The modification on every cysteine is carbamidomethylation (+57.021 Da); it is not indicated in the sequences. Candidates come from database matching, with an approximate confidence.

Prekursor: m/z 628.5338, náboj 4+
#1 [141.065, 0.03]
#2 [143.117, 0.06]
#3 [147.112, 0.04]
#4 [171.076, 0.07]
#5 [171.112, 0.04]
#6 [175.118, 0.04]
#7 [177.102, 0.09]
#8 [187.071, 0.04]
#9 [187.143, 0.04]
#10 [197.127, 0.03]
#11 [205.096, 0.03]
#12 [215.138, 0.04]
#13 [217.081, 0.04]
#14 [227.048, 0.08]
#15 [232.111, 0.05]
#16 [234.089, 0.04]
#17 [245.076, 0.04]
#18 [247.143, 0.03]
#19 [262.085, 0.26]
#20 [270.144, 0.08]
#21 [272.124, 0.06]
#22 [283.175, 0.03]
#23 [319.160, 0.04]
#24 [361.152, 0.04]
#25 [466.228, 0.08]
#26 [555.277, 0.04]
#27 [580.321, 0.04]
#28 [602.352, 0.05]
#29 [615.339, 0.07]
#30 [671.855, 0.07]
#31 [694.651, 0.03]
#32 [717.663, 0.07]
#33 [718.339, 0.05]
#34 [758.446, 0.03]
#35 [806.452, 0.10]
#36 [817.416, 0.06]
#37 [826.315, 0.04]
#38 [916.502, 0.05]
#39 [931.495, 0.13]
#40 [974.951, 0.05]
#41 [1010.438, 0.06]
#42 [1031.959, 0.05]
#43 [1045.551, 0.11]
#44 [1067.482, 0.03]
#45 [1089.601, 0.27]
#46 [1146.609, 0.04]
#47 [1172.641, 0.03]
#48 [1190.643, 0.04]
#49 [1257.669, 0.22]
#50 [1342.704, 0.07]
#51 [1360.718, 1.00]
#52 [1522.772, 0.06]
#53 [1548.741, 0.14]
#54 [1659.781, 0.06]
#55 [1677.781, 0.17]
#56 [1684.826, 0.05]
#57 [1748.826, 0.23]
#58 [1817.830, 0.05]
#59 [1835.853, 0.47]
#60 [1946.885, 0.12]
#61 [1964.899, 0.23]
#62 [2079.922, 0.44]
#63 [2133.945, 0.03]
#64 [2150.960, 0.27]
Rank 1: TCVADESAENCDK[Methyl]SLHTLFGDK
Confidence: likely, 80%
Lower-ranked matches: something unlisted, long shot, 20%
Observed mass: 2510.106 Da
Annotation: 147.112 is y1, 319.160 is y3, 466.228 is y4, 817.416 is y7, 580.321 is y10++, 1548.741 is y13, 1677.781 is y14, 1748.826 is y15, 1835.853 is y16, 1964.899 is y17, 2079.922 is y18, 2150.960 is y19, 717.663 is y19+++, 262.085 is b2, 361.152 is b3, 1659.781 is y14-H2O, 1817.830 is y16-H2O, 1946.885 is y17-H2O, 1031.959 is y18-NH3++, 2133.945 is y19-NH3, 234.089 is a2, 143.117 is internal VA-CO, 171.112 is internal VA, 177.102 is internal FG-CO, 187.071 is internal AD, 187.143 is internal TL-CO, 197.127 is internal TL-H2O, 205.096 is internal FG, 215.138 is internal TL, 217.081 is internal ES, 245.076 is internal DE

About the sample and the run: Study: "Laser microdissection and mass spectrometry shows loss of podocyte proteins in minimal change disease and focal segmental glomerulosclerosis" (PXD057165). Species sampled: Homo sapiens. Conditions of this sample: material: kidney glomeruli (laser-microdissected, FFPE biopsy); clinical group: control (time zero kidney transplant). Protein cleavage by trypsin. For these measurements the instrument was Q Exactive.